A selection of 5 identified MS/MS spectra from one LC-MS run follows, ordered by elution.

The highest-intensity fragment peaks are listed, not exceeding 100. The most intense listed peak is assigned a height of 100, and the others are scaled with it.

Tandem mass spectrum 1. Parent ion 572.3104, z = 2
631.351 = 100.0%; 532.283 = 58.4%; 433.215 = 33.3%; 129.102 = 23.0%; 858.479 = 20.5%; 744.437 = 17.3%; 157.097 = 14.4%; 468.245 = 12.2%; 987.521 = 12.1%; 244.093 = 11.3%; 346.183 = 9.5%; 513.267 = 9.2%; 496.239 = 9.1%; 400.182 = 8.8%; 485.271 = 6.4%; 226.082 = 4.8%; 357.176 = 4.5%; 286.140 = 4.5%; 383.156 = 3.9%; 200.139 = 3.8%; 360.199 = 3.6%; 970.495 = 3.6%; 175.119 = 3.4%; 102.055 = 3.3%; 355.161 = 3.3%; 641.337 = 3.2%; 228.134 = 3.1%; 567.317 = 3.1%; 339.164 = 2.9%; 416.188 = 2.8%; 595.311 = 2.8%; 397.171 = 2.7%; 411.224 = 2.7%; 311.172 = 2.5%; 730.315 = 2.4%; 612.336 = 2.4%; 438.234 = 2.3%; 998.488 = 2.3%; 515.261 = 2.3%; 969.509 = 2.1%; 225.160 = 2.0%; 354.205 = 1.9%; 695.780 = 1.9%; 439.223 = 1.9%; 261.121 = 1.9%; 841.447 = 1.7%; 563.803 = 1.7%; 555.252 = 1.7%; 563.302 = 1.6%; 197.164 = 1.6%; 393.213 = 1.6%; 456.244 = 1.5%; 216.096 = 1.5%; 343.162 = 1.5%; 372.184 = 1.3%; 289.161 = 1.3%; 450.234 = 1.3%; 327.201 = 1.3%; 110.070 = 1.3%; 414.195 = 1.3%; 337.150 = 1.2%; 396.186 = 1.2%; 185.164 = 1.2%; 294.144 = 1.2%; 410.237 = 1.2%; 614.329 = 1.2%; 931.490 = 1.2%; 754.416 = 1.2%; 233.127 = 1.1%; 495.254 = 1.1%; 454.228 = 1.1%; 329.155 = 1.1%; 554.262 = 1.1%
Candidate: GVENIVVSGGGR
Confidence: 99%
Not ruled out: -
Calculated monoisotopic mass: 1142.6044 Da | Intensity explained: 85% | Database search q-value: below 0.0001 | From protein: Glycosyl transferase group 1 (Amuc_0442, B2UNG8) | Observed mass: 1142.606 Da | Residues whose order the peaks leave open: G1-V2
Fragment annotation:
* 175.12 = y(1)+
* 289.16 = y(3)+
* 346.18 = y(4)+
* 433.22 = y(5)+
* 532.28 = y(6)+
* 631.35 = y(7)+
* 744.44 = y(8)+
* 858.48 = y(9)+
* 987.52 = y(10)+
* 157.10 = b(2)+
* 286.14 = b(3)+
* 400.18 = b(4)+
* 513.27 = b(5)+
* 612.34 = b(6)+
* 969.51 = b(11)+
* 329.16 = y(4)-NH3+
* 416.19 = y(5)-NH3+
* 515.26 = y(6)-NH3+
* 614.33 = y(7)-NH3+
* 841.45 = y(9)-NH3+
* 970.50 = y(10)-NH3+
* 383.16 = b(4)-NH3+
* 495.25 = b(5)-H2O+
* 496.24 = b(5)-NH3+
* 595.31 = b(6)-NH3+
* 129.10 = a(2)+
* 485.27 = a(5)+
* 563.30 = prec-H2O++
* 200.14 = int NI-CO
* 216.10 = int EN-CO
* 226.08 = int EN-H2O
* 228.13 = int NI
* 244.09 = int EN
* 327.20 = int NIV
* 339.16 = int ENI-H2O
* 343.16 = int VEN
* 357.18 = int ENI
* 456.24 = int VENI
* 102.06 = Imm-E
* 563.80 = prec-H2O++ isotope

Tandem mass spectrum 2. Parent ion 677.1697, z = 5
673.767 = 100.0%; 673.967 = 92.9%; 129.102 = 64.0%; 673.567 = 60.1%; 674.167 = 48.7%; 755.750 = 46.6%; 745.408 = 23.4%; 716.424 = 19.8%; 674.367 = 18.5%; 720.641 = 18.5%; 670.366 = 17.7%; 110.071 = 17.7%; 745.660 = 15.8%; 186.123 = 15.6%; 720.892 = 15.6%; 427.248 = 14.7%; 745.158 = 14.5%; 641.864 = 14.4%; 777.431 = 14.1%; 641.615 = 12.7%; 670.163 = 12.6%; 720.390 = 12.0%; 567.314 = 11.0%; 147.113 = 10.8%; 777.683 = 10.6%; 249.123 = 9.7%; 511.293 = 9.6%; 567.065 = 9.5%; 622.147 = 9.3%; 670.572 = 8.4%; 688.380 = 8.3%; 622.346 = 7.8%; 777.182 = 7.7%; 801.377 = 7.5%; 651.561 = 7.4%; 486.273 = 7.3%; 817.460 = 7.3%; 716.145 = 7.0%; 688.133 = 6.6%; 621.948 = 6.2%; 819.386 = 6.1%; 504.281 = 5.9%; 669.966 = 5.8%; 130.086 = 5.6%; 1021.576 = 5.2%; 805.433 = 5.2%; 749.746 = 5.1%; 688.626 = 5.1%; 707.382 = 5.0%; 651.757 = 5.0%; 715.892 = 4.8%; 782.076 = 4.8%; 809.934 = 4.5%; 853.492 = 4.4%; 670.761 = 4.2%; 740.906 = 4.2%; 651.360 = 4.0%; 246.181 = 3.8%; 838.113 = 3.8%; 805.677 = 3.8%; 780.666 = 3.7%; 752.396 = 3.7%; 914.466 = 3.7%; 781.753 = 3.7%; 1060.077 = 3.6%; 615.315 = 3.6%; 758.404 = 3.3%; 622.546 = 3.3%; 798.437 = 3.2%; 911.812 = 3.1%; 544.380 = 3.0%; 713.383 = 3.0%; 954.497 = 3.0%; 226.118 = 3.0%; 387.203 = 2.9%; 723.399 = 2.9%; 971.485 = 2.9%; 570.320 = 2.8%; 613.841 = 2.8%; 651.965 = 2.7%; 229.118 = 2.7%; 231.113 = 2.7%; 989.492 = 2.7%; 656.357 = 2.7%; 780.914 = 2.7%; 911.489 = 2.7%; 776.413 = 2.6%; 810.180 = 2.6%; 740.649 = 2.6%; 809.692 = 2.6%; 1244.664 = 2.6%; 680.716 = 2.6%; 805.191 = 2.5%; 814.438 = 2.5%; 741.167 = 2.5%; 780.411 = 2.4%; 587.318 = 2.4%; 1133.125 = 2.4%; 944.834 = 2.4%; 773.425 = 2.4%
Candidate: EFKVEADIGKPQIAYRETITAPAHGDGKLVK
Confidence: 90%
Not ruled out: -
Calculated monoisotopic mass: 3380.8092 Da | Intensity explained: 62% | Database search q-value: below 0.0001 | From protein: Elongation factor G (fusA, B2UMU2) | Observed mass: 3380.812 Da | Residues whose order the peaks leave open: K3-V4, E5-D7, I13-A21, P22-A23, G25-D26, G27-L29
Fragment annotation:
* 147.11 = y(1)+
* 246.18 = y(2)+
* 544.38 = y(5)+
* 716.42 = y(7)+
* 853.49 = y(8)+
* 427.25 = y(8)++
* 1021.58 = y(10)+
* 511.29 = y(10)++
* 680.72 = y(19)+++
* 723.40 = y(20)+++
* 1133.13 = y(21)++
* 755.75 = y(21)+++
* 817.46 = y(23)+++
* 621.95 = y(29)^5
* 651.36 = y(30)^5
* 504.28 = b(4)+
* 819.39 = b(7)+
* 989.49 = b(9)+
* 129.10 = y(1)-H2O+
* 130.09 = y(1)-NH3+
* 387.20 = b(3)-H2O+
* 486.27 = b(4)-H2O+
* 615.32 = b(5)-H2O+
* 801.38 = b(7)-H2O+
* 914.47 = b(8)-H2O+
* 971.49 = b(9)-H2O+
* 249.12 = a(2)+
* 673.57 = prec-H2O^5
* 673.77 = prec-NH3^5
* 110.07 = Imm-H
* 622.15 = y(29)^5 isotope
* 622.35 = y(29)^5 2nd isotope
* 622.55 = y(29)^5 3rd isotope
* 651.56 = y(30)^5 isotope
* 651.76 = y(30)^5 2nd isotope
* 673.97 = prec-NH3^5 isotope
* 674.17 = prec-NH3^5 2nd isotope
* 674.37 = prec-NH3^5 3rd isotope

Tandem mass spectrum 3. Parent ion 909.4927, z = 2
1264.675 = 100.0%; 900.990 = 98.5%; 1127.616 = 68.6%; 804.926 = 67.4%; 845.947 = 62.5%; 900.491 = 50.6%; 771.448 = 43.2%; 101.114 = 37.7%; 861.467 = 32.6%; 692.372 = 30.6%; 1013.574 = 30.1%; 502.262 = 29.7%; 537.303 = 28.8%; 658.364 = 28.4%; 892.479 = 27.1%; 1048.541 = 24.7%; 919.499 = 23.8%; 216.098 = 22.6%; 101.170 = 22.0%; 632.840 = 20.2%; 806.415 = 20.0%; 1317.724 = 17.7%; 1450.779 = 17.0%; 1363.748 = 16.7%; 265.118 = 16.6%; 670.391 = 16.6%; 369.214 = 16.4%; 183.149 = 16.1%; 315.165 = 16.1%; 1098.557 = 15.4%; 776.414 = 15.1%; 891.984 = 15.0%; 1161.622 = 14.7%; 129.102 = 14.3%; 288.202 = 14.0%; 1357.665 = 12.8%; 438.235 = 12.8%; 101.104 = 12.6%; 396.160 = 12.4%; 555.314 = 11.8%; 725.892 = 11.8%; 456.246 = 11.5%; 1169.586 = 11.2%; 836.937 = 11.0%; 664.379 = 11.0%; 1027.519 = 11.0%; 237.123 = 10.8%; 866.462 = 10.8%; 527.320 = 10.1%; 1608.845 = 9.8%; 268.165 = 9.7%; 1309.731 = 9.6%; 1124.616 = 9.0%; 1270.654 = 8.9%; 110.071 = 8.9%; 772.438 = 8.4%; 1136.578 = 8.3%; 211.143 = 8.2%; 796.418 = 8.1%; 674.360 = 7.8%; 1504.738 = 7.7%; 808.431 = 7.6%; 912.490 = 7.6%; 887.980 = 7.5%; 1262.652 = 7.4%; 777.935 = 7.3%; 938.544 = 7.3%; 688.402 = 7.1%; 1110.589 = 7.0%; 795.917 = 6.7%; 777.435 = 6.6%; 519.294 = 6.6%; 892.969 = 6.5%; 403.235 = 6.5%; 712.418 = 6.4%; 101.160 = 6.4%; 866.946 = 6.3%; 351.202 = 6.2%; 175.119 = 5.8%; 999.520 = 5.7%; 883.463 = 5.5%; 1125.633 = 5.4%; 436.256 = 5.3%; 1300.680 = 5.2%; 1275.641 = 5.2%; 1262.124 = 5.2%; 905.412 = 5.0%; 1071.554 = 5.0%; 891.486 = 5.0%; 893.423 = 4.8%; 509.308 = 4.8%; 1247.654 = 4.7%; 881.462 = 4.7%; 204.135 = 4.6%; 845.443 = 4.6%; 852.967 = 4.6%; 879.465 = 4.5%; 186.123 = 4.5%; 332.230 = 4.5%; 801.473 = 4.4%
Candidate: TYMIGKWHLGLGEKGK
Confidence: 99%
Not ruled out: -
Calculated monoisotopic mass: 1816.9658 Da | Intensity explained: 20% | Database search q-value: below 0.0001 | From protein: Sulfatase (Amuc_0121, B2ULS2) | Observed mass: 1816.971 Da | Residues whose order the peaks leave open: T1-Y2, G5-K6, G10-L11, G12-E13, G15-K16
Fragment annotation:
* 204.14 = y(2)+
* 332.23 = y(3)+
* 688.40 = y(7)+
* 801.47 = y(8)+
* 938.54 = y(9)+
* 1124.62 = y(10)+
* 1309.73 = y(12)+
* 777.44 = y(14)++
* 265.12 = b(2)+
* 396.16 = b(3)+
* 1300.68 = b(11)+
* 129.10 = y(1)-H2O+
* 186.12 = y(2)-H2O+
* 670.39 = y(7)-H2O+
* 1169.59 = b(10)-H2O+
* 237.12 = a(2)+
* 900.49 = prec-H2O++
* 900.99 = prec-NH3++
* 110.07 = Imm-H
* 777.94 = y(14)++ isotope
Apparently also in the isolation window: SQVFSTAADNQPAVDIR/2 at m/z 909.95, with y(1)+ 175.12, b(2)+ 216.10, y(2)+ 288.20, b(3)+ 315.17, y(8)+ 912.49, y(9)+ 1027.52, y(10)+ 1098.56, y(13)+ 1357.67, y(14)+ 1504.74

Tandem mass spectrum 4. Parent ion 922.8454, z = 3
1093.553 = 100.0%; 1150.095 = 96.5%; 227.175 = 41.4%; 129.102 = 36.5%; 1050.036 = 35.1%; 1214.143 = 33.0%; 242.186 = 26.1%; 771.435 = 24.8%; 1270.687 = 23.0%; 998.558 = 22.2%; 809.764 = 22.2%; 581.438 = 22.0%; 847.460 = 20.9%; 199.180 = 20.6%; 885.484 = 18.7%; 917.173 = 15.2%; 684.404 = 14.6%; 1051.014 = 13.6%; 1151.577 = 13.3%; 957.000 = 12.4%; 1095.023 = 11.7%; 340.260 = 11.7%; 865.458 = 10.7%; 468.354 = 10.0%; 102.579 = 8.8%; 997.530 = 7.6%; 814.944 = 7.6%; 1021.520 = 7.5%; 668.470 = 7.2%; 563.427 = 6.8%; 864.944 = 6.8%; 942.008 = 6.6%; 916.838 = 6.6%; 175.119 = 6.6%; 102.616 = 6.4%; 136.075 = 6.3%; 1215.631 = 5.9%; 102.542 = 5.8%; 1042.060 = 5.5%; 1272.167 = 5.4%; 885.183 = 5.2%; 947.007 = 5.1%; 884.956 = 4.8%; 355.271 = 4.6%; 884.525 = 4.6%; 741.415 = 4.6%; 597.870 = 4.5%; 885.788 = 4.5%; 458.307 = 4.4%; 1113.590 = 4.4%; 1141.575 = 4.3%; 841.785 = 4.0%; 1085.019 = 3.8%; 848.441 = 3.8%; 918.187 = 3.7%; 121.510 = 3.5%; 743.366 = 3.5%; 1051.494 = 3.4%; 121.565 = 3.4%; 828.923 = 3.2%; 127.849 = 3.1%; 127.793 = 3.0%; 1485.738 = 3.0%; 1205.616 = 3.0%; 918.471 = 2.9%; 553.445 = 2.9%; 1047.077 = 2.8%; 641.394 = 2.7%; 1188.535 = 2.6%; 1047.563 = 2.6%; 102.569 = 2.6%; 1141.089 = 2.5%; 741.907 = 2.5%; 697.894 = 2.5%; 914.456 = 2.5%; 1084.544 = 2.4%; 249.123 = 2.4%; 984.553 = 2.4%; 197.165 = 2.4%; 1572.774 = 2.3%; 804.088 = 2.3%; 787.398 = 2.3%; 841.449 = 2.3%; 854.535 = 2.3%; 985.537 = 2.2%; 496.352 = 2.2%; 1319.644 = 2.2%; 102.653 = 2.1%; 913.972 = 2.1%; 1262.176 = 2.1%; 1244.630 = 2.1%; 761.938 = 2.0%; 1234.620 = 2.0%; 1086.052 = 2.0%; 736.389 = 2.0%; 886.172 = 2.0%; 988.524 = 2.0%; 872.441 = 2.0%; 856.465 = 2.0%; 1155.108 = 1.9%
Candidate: ILLKLSGEALRSPGSMDNISPEIVAR
Confidence: 99%
Not ruled out: -
Calculated monoisotopic mass: 2765.5109 Da | Intensity explained: 70% | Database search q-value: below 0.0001 | From protein: Uridylate kinase (pyrH, B2UKM0) | Observed mass: 2765.514 Da | Residues whose order the peaks leave open: A9-L10, P13-S15, P21-E22, I23-A25
Fragment annotation:
* 175.12 = y(1)+
* 458.31 = y(4)+
* 684.40 = y(6)+
* 771.44 = y(7)+
* 884.53 = y(8)+
* 998.56 = y(9)+
* 1113.59 = y(10)+
* 1244.63 = y(11)+
* 1485.74 = y(14)+
* 743.37 = y(14)++
* 1572.77 = y(15)+
* 864.94 = y(16)++
* 957.00 = y(18)++
* 1021.52 = y(19)++
* 1050.04 = y(20)++
* 1093.55 = y(21)++
* 1150.10 = y(22)++
* 1214.14 = y(23)++
* 809.76 = y(23)+++
* 1270.69 = y(24)++
* 847.46 = y(24)+++
* 227.18 = b(2)+
* 340.26 = b(3)+
* 468.35 = b(4)+
* 581.44 = b(5)+
* 668.47 = b(6)+
* 854.54 = b(8)+
* 641.39 = b(12)++
* 942.01 = b(18)++
* 1042.06 = b(20)++
* 1155.11 = b(22)++
* 1084.54 = y(21)-H2O++
* 1085.02 = y(21)-NH3++
* 1141.09 = y(22)-H2O++
* 1141.58 = y(22)-NH3++
* 1205.62 = y(23)-NH3++
* 1262.18 = y(24)-NH3++
* 563.43 = b(5)-H2O+
* 199.18 = a(2)+
* 553.45 = a(5)+
* 916.84 = prec-H2O+++
* 917.17 = prec-NH3+++
* 242.19 = int LK
* 355.27 = int LLK

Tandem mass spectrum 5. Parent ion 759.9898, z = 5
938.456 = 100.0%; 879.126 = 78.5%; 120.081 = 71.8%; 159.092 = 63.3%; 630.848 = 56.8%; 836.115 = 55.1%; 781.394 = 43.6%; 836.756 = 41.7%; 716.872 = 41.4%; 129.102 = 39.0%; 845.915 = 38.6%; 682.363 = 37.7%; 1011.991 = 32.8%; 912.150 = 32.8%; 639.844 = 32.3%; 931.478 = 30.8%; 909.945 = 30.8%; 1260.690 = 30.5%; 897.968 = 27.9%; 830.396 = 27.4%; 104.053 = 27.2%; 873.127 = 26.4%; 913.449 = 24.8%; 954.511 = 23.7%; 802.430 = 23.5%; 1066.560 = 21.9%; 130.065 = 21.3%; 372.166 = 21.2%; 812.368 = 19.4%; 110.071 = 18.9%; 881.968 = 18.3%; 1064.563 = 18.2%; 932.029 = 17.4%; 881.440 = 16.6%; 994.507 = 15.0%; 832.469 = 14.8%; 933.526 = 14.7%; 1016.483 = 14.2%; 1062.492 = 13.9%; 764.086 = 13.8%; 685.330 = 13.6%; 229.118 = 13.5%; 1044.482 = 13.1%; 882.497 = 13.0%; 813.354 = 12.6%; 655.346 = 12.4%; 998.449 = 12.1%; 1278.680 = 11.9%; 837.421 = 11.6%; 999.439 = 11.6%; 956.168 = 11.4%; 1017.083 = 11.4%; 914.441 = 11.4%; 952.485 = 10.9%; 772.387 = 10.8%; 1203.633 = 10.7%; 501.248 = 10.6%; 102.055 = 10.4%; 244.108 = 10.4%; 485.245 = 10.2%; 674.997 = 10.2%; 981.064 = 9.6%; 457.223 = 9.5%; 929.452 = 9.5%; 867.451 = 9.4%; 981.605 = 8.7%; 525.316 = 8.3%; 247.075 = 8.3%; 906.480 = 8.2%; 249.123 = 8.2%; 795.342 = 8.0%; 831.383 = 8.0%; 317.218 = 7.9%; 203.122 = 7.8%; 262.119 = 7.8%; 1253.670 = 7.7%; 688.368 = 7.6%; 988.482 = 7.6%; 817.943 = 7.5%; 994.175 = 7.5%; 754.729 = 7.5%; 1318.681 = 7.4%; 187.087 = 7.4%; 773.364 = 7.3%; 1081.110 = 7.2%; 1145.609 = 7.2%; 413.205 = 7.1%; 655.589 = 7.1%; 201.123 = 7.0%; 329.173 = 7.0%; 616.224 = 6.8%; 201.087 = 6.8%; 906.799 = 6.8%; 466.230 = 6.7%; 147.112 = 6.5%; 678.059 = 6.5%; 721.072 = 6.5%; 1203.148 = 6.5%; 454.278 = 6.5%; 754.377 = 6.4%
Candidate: EFKNPSLDMVETDEEAVVKDLKPTKNGQTYTIR
Confidence: 90%
Not ruled out: -
Calculated monoisotopic mass: 3794.9037 Da | Intensity explained: 33% | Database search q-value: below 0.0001 | From protein: Uncharacterized protein (Amuc_1099, B2UR40) | Observed mass: 3794.913 Da | Residues whose order the peaks leave open: E1-L7, V17-K19, D20-K22, P23-K25, N26-R33
Fragment annotation:
* 952.49 = y(8)+
* 1278.68 = y(11)+
* 639.84 = y(11)++
* 817.94 = y(14)++
* 981.06 = y(17)++
* 678.06 = y(18)+++
* 1081.11 = y(19)++
* 721.07 = y(19)+++
* 764.09 = y(20)+++
* 1203.15 = y(21)++
* 802.43 = y(21)+++
* 1253.67 = y(22)++
* 836.12 = y(22)+++
* 879.13 = y(23)+++
* 912.15 = y(24)+++
* 994.18 = y(26)+++
* 466.23 = b(8)++
* 1062.49 = b(9)+
* 630.85 = y(11)-H2O++
* 501.25 = b(4)-H2O+
* 685.33 = b(6)-H2O+
* 913.45 = b(8)-H2O+
* 457.22 = b(8)-H2O++
* 1044.48 = b(9)-H2O+
* 102.06 = a(1)+
* 249.12 = a(2)+
* 413.21 = int PSLD
* 104.05 = Imm-M
* 120.08 = Imm-F
* 994.51 = y(26)+++ isotope
Apparently also in the isolation window: QLSNGSWGWFGGAEEGDPVMTAHVAHGLK/4 at m/z 760.36, with y(1)+ 147.11, y(3)+ 317.22, y(4)+ 454.28, y(5)+ 525.32, b(7)+ 773.36, y(9)+ 933.53, y(10)+ 1064.56, y(12)+ 1260.69

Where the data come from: The sample is from Akkermansia muciniphila ATCC BAA-835. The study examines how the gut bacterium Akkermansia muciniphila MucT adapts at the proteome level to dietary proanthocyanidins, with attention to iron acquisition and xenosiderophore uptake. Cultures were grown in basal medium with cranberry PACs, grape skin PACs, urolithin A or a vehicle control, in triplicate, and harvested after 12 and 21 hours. The sample: strain: MucT (ATCC BAA-835); material: cells; medium: basal medium; treatment: vehicle control; time: 21 h. Enzymatic digestion was performed using trypsin. Tandem mass spectra were obtained on Orbitrap Exploris 480 by means of HCD fragmentation.